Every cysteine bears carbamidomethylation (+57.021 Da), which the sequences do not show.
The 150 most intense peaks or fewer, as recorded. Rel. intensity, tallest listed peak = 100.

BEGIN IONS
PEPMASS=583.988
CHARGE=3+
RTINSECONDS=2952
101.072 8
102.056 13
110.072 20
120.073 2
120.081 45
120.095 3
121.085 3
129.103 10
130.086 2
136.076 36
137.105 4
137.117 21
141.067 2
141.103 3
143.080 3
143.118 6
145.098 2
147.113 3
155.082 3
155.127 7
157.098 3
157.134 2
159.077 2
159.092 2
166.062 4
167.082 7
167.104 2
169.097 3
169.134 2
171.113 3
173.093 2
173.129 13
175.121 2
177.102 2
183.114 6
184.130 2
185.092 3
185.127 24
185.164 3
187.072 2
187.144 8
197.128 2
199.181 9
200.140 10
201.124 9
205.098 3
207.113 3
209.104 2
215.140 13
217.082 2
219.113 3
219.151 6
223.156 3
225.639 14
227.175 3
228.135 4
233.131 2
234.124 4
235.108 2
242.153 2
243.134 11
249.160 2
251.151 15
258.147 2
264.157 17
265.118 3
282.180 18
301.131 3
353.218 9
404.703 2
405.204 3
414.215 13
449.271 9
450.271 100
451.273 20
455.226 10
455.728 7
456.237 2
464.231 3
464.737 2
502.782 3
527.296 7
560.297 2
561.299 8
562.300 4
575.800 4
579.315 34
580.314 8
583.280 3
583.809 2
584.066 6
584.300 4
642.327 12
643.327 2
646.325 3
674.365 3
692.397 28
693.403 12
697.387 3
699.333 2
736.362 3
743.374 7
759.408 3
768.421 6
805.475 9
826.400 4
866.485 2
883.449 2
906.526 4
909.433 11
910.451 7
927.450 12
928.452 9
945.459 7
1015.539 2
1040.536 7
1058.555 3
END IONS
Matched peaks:
  185.127 y(1) +R[+10.0083]
  282.180 y(2) +P
  353.218 y(3) +A
  450.271 y(4) +P
  225.639 y(4)^2
  579.315 y(5) +E
  692.397 y(6) +I
  805.475 y(7) +L
  906.526 y(8) +T
  251.151 b(2) +IH
  414.215 b(3) +Y
  527.296 b(4) +L
  642.327 b(5) +D
  743.374 b(6) +T
  945.459 b(8) +TT
  1058.555 b(9) +L
  561.299 y(5)-18
  927.450 b(8)-18
  464.231 b(8)-18^2
  1040.536 b(9)-18
  223.156 a(2)
  141.103 int(PA-28)
  169.097 int(PA)
  187.144 int(TL-28)
  197.128 int(TL-18)
  199.181 int(LI-28)
  215.140 int(TL)
  217.082 int(DT)
  227.175 int(LI)
  243.134 int(IE)
  301.131 int(HY)
  102.056 imm E
  110.072 imm H
  136.076 imm Y
  451.273 y(4) M+1
  464.737 b(8)-18^2 M+1
  562.300 y(5)-18 M+1
  580.314 y(5) M+1
  643.327 b(5) M+1
  693.403 y(6) M+1
  928.452 b(8)-18 M+1
Possible sequences:
1) IHYLDTTTLIEPAPR[+10.0083]	99%
Modified residues: a heavy SILAC label on R15
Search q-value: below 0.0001
Order not fixed by the main ion series: I1-H2

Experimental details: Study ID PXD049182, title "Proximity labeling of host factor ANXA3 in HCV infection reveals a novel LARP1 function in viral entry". Sample details: organism: Homo sapiens; hepatitis C virus; strain: Huh7.5; material: cell lysate streptavidin pull-down; extract: biotinylated proteins, streptavidin enrichment, in-gel trypsin digest. Cleavage enzyme: trypsin. Mass spectrometer: Q Exactive. Fragmentation method: HCD.